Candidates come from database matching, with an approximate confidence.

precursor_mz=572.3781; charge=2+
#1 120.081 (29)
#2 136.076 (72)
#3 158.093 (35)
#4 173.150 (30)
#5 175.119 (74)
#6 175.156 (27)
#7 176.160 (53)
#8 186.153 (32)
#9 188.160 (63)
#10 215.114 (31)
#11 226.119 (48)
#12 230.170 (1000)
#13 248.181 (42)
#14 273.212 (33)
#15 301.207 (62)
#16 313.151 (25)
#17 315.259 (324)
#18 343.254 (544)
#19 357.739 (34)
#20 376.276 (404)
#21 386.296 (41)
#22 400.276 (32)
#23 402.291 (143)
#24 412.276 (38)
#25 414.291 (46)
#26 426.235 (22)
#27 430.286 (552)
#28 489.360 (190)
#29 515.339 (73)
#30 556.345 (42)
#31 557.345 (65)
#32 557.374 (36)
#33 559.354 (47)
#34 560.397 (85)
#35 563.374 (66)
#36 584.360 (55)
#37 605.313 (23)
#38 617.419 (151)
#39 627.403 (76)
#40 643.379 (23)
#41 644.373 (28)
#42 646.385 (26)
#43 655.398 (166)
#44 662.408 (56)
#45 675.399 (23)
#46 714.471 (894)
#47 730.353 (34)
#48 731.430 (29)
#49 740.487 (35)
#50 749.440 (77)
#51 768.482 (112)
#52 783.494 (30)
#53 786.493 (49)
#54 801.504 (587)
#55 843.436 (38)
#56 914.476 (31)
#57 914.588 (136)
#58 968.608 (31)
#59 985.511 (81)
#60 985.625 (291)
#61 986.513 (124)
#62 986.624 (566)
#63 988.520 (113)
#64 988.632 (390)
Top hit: (+229.16)-LSPGALK(+229.16)
P(correct): 99%
Modified residues: a TMT 6/10/11-plex tag on the N-terminus and a TMT 6/10/11-plex tag on K7
Precursor mass error: -1.1 ppm
Cleavages seen: 6 of 6
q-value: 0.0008
Measured neutral mass: 1142.742 Da
Residues whose order the peaks leave open: none
Fragment assignments: 230.17: whole tag, 714.47: y5, 801.50: y6, 430.29: b2, 343.25: b1, 376.28: y1, 315.26: a1, 489.36: y2, 655.40: b5, 617.42: y4, 402.29: a2, 768.48: b6, 560.40: y3, 627.40: a5, 563.37: precursor-18(2+), 584.36: b4, 226.12: internal PGA, 412.28: b2-18, 740.49: a6, 357.74: y5(2+), 783.49: y6-18, 313.15: internal SPGA

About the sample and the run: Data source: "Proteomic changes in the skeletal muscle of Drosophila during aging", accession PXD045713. Derived from Drosophila melanogaster. Experimental condition: run type: fraction series; strain: w1118; material: thorax (skeletal muscle), male; mixed conditions: age 1 week and 8 weeks; fraction: 7. The digestion used trypsin. Fragmentation was carried out by HCD, with Orbitrap Fusion as the instrument.